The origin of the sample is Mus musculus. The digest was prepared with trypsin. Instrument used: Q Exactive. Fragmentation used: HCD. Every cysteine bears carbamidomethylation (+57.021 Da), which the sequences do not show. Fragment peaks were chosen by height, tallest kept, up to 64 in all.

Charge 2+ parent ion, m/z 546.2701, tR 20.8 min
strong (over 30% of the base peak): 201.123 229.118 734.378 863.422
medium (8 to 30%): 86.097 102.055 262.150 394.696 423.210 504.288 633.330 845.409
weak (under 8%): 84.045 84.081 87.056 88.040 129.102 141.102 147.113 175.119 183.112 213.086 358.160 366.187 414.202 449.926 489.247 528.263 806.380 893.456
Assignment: DLETEK(gg)SR
Estimated probability: 0.99
Modified residues: a diglycine remnant of ubiquitin on K6
Error: +0.2 ppm
Intensity explained: 87%
Bonds covered: 6 of 7
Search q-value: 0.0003
Protein: HEAT repeat-containing protein 5A (Heatr5a, Q5PRF0)
Location: 594-601
Measured neutral mass: 1090.526 Da
Residues the ladder does not order: D1-L2
Interpreted peaks: 84.05 [imm(E-18)]; 86.10 [imm(L/I)]; 88.04 [a1]; 102.06 [imm(E)]; 175.12 [y1]; 201.12 [a2]; 229.12 [b2]; 262.15 [y2]; 358.16 [b3]; 423.21 [y6-18^2+]; 504.29 [y3]; 633.33 [y4]; 734.38 [y5]; 845.41 [y6-18]; 863.42 [y6]